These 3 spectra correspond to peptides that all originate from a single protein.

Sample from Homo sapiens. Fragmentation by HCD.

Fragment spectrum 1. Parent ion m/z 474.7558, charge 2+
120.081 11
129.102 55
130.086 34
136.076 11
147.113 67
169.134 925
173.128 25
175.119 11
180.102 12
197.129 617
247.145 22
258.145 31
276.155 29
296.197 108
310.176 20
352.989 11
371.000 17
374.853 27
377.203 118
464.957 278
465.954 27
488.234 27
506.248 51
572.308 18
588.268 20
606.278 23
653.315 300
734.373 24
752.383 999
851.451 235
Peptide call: PVVFETEK
Probability correct: 99%
Ion assignments:
752.383  y6
169.134  a2
197.129  b2
653.315  y5
851.451  y7
377.203  y3
296.197  b3
147.113  y1
129.102  y1-H2O
506.248  y4
130.086  y1-NH3
258.145  y2-H2O
276.155  y2
488.234  y4-H2O
734.373  y6-H2O
247.145  internal VF
572.308  b5
120.081  immonium F

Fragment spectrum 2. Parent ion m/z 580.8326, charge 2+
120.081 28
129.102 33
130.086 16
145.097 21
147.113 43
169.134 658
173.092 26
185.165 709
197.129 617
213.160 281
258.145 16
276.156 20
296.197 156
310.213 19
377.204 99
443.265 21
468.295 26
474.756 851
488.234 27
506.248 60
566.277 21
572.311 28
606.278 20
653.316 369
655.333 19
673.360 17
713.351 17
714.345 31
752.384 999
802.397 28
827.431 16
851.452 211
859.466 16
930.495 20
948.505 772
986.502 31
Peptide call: VLPVVFETEK
Probability correct: 99%
Ion assignments:
752.384  y6
474.756  y8++
948.505  y8
185.165  a2
169.134  internal PV-CO
197.129  internal PV
653.316  y5
213.160  b2
851.452  y7
296.197  internal PVV
377.204  y3
506.248  y4
147.113  y1
129.102  y1-H2O
120.081  immonium F
572.311  internal PVVFE
488.234  y4-H2O
443.265  internal PVVF
276.156  y2
930.495  y8-H2O
310.213  b3
673.360  internal PVVFET
258.145  y2-H2O
130.086  y1-NH3

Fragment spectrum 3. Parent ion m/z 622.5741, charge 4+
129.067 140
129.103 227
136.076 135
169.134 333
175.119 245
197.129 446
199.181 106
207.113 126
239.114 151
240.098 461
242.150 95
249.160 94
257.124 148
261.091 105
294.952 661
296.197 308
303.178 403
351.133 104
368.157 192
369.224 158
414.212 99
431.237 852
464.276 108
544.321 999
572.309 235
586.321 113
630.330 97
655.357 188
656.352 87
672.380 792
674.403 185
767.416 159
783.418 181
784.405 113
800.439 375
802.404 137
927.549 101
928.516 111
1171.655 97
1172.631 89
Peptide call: PVVFETEKLQMEQQQQLQQR
Probability correct: 99%
Ion assignments:
544.321  y4
431.237  y3
672.380  y5
197.129  b2
303.178  y2
800.439  y6
169.134  a2
296.197  b3
175.119  y1
572.309  b5
783.418  y6-NH3
257.124  internal QQ
802.404  b7
586.321  b10++
261.091  internal ME
414.212  y3-NH3
242.150  internal LQ

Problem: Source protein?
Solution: Mitochondrial import receptor subunit TOM22 homolog (TOMM22, Q9NS69).

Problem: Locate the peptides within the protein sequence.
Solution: VLPVVFETEK (96-105), PVVFETEK (98-105), PVVFETEKLQMEQQQQLQQR (98-117).

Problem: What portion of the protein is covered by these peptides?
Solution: Residues covered: 22; residues in the protein: 142; coverage: 15%.